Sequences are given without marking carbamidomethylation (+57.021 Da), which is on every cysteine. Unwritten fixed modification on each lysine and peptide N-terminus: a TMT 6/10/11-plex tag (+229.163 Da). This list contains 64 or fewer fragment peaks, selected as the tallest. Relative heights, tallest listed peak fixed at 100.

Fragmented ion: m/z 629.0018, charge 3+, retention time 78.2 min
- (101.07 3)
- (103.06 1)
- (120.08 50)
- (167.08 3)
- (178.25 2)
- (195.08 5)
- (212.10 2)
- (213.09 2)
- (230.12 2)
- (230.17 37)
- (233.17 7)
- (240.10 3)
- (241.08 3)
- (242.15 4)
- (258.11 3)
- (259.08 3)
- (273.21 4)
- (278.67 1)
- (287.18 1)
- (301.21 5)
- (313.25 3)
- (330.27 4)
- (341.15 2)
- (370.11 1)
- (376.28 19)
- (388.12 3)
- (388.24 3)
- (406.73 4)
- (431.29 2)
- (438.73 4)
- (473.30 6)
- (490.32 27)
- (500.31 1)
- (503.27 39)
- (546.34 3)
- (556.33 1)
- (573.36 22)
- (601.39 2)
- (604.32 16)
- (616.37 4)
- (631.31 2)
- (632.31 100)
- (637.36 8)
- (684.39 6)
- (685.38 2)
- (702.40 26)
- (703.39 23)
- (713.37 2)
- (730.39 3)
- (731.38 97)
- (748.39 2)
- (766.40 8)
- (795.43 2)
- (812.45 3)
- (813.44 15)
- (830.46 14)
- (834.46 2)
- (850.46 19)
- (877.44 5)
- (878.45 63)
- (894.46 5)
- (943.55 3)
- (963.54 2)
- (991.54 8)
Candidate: ASDEVFIQEM[+15.9949]NK [secure]
PTMs: oxidation on M10; Chemical formula: C76[13C]8H135N17[15N]2O27S; Theoretical neutral mass: 1883.9705 Da; Mass error: +6.9 ppm; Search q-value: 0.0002; Source protein: Methyl-accepting chemotaxis sensory transducer (Dhaf_0283, B8G0T2); Residues: 95-106; Taxon: Desulfitobacterium hafniense; Observed mass: 1883.984 Da
Assignments: 101.07 is immonium Q; 120.08 is immonium F; 230.12 is int QE-CO; 230.17 is whole tag; 240.10 is int QE-H2O; 242.15 is int IQ; 258.11 is int QE; 273.21 is a1; 301.21 is b1; 376.28 is y1; 388.24 is b2; 438.73 is y5-H2O(2+); 473.30 is y2-NH3; 490.32 is y2; 503.27 is b3; 573.36 is y3-CH4SO; 604.32 is a4; 632.31 is b4; 637.36 is y3; 702.40 is y4-CH4SO; 703.39 is a5; 713.37 is b5-H2O; 731.38 is b5; 748.39 is y4-H2O; 766.40 is y4; 830.46 is y5-CH4SO; 850.46 is a6; 877.44 is y5-NH3; 878.45 is b6; 894.46 is y5; 943.55 is y6-CH4SO; 963.54 is a7; 991.54 is b7

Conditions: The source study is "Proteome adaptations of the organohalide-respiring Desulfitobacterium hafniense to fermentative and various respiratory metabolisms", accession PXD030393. Source organism: Desulfitobacterium hafniense DCB-2. Experimental condition: strain: DCB-2; material: cells; extract: OFF-Gel peptide fraction; fraction: 01. Peptides were generated by digestion with trypsin. Spectra from Orbitrap Fusion Lumos, fragmentation method HCD.